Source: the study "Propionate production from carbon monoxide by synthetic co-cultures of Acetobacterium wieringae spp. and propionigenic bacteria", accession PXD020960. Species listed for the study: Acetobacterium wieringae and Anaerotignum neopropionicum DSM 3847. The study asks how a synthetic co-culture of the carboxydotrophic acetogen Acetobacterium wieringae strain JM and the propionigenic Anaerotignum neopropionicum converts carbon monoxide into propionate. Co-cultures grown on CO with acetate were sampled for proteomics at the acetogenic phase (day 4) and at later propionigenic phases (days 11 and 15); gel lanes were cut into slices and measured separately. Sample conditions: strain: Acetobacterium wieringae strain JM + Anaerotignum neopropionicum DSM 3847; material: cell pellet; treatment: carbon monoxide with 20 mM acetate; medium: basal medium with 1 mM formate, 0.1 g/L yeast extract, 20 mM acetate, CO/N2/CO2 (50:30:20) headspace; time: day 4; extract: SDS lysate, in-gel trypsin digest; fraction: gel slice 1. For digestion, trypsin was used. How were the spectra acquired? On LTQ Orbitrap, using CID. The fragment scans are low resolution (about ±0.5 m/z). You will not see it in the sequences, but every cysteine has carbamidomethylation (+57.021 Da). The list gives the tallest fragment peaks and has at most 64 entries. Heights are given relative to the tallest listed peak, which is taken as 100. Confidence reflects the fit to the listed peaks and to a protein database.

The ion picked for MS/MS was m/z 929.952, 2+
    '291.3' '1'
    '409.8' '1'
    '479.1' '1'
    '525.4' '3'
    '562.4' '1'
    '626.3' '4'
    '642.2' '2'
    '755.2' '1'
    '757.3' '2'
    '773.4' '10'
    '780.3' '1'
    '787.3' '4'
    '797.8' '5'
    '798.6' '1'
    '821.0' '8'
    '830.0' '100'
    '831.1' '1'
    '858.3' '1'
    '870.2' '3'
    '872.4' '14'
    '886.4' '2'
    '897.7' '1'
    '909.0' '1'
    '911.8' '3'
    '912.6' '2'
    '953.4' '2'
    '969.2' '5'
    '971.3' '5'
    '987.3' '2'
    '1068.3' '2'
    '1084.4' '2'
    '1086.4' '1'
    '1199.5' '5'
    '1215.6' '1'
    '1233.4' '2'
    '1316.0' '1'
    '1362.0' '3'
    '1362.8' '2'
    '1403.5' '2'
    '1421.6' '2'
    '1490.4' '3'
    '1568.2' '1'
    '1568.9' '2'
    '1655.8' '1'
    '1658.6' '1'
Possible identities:
* SIPAGAYDLVVM(+15.99)TSM(+15.99)SGK	confident
PTMs: oxidation on M12 and oxidation on M15
Calculated mass: 1857.8852 Da
Matched intensity: 74%
Cleavages seen: 11 of 17
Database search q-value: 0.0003
Source protein: Copper amine oxidase-like N-terminal domain-containing protein (CLNEO_01590, A0A136WHZ4)
Taxon: Anaerotignum neopropionicum
Measured neutral mass: 1857.889 Da
Fragment annotation:
    '291.3' '1' [none]
    '409.8' '1' [none]
    '479.1' '1' [none]
    '525.4' '3' [y5]
    '562.4' '1' [none]
    '626.3' '4' [y6]
    '642.2' '2' [none]
    '755.2' '1' [none]
    '757.3' '2' [none]
    '773.4' '10' [y7]
    '780.3' '1' [none]
    '787.3' '4' [none]
    '797.8' '5' [none]
    '798.6' '1' [none]
    '821.0' '8' [y16-H2O 2+]
    '830.0' '100' [y16 2+]
    '831.1' '1' [none]
    '858.3' '1' [none]
    '870.2' '3' [b9-H2O]
    '872.4' '14' [y8]
    '886.4' '2' [none]
    '897.7' '1' [none]
    '909.0' '1' [none]
    '911.8' '3' [none]
    '912.6' '2' [none]
    '953.4' '2' [none]
    '969.2' '5' [none]
    '971.3' '5' [y9]
    '987.3' '2' [none]
    '1068.3' '2' [none]
    '1084.4' '2' [none]
    '1086.4' '1' [none]
    '1199.5' '5' [y11]
    '1215.6' '1' [none]
    '1233.4' '2' [b12]
    '1316.0' '1' [none]
    '1362.0' '3' [none]
    '1362.8' '2' [none]
    '1403.5' '2' [none]
    '1421.6' '2' [b14]
    '1490.4' '3' [y14]
    '1568.2' '1' [none]
    '1568.9' '2' [b15]
    '1655.8' '1' [b16]
    '1658.6' '1' [none]